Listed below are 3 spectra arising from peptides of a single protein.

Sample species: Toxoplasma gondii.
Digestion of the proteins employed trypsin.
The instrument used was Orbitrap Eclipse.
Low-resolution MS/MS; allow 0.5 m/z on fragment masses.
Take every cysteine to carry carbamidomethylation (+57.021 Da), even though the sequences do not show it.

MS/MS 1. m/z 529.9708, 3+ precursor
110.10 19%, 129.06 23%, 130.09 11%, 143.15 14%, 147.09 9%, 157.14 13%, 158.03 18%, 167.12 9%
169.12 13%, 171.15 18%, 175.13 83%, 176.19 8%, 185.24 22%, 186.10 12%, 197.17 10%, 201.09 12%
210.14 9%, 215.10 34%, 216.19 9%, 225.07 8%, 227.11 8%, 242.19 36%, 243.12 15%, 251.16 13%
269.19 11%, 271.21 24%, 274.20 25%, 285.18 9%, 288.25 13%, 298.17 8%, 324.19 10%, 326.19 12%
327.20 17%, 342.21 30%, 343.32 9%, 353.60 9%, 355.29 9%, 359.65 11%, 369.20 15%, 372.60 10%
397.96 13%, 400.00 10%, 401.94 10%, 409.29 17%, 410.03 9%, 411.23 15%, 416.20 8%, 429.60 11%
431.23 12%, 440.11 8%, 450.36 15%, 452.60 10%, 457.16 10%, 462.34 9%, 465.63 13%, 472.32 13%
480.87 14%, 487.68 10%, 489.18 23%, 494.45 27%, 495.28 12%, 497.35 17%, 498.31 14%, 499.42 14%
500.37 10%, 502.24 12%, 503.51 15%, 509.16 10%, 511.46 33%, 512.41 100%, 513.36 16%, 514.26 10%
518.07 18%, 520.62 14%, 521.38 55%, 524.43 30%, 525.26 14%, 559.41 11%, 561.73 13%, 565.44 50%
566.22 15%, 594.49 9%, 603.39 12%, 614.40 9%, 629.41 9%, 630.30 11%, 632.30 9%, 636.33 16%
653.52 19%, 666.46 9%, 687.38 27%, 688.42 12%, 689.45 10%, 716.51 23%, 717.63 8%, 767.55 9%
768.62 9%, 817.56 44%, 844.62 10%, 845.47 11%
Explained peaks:
* 175.13 = y1 +R
* 369.20 = y3 +PP
* 565.44 = y5 +PV
* 666.46 = y6 +T
* 767.55 = y7 +T
* 603.39 = y12++
* 716.51 = y14++ +PE
* 653.52 = b6
* 512.41 = b10++
* 355.29 = a3 or y10+++
* 524.43 = prec-H2O+++
Possible sequences:
1. RPEAAKPATTPVPPR - confident, 99%

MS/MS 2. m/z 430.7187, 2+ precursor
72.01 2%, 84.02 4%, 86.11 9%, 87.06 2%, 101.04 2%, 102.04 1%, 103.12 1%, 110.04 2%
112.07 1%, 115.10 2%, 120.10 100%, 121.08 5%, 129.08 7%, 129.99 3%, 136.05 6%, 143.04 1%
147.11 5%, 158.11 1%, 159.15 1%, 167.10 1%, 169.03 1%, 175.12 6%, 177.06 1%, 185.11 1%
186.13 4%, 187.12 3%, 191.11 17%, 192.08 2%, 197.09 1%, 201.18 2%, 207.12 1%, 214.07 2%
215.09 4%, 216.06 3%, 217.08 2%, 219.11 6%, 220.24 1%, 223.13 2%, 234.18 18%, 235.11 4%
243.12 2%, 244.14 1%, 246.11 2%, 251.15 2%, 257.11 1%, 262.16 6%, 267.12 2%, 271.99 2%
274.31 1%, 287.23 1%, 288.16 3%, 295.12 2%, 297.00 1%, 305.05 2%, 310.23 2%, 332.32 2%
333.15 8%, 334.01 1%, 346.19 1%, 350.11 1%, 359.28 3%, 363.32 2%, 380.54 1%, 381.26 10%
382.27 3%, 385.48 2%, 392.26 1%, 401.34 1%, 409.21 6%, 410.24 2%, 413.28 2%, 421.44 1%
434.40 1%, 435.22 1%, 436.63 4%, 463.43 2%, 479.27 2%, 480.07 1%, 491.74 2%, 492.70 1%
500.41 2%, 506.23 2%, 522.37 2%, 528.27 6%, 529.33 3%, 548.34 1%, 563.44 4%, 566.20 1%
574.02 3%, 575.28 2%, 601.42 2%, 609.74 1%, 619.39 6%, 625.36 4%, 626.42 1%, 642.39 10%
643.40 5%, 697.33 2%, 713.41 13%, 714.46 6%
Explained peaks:
* 147.11 = y1 +K
* 234.18 = y2 +S
* 381.26 = y3 +F
* 528.27 = y4 +F
* 642.39 = y5 +N
* 713.41 = y6 +A
* 219.11 = b2 +FA
* 333.15 = b3 +N
* 625.36 = y5-NH3
* 201.18 = b2-H2O
* 191.11 = a2
* 382.27 = y3 iso1
* 529.33 = y4 iso1
* 626.42 = y5-NH3 iso1
* 643.40 = y5 iso1
Possible sequences:
1. FANFFSK - confident, 99%

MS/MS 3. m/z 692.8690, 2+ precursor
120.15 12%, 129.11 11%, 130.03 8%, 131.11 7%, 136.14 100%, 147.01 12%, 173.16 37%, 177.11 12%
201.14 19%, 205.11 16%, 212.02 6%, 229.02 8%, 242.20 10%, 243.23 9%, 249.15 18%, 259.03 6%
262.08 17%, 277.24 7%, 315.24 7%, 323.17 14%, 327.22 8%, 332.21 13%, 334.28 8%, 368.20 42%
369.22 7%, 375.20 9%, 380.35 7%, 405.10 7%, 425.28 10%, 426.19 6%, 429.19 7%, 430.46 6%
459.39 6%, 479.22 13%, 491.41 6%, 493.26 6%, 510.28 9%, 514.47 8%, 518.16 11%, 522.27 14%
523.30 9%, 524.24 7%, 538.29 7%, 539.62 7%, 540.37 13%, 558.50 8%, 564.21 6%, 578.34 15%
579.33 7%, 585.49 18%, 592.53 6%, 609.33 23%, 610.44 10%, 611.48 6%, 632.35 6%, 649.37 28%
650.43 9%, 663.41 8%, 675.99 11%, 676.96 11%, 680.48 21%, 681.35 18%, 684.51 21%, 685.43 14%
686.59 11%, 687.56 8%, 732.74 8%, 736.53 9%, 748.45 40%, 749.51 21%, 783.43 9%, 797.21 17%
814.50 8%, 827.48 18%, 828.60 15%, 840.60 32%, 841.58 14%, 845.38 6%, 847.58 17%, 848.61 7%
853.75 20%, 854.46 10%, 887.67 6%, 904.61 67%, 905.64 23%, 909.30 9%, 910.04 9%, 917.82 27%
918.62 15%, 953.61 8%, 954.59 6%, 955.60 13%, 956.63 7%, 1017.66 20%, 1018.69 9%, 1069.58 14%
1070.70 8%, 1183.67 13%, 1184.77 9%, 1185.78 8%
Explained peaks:
* 147.01 = y1 +K
* 332.21 = y3 +GQ
* 479.22 = y4 +M[+15.9949]
* 578.34 = y5 +V
* 649.37 = y6 +A
* 748.45 = y7 +V
* 847.58 = y8 +V
* 904.61 = y9 +G
* 1017.66 = y10 +L
* 205.11 = b2 +GF
* 368.20 = b3 +Y
* 538.29 = b5 +LG
* 736.53 = b7 +VV
* 129.11 = y1-H2O
* 315.24 = y3-NH3
* 632.35 = y6-NH3
* 177.11 = a2
* 510.28 = a5
* 120.15 = immonium F
* 136.14 = immonium Y
* 369.22 = b3 iso1
* 579.33 = y5 iso1
* 650.43 = y6 iso1
* 749.51 = y7 iso1
* 848.61 = y8 iso1
* 905.64 = y9 iso1
* 1018.69 = y10 iso1
Possible sequences:
1. GFYLGVVAVM[+15.9949]GQK - confident, 99%

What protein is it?
Uncharacterized protein (TGME49_257300, S8GBP5).

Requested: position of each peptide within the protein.
RPEAAKPATTPVPPR (211-225), FANFFSK (557-563), GFYLGVVAVMGQK (626-638).

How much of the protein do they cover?
That is 35 of 1152 residues, so 3%.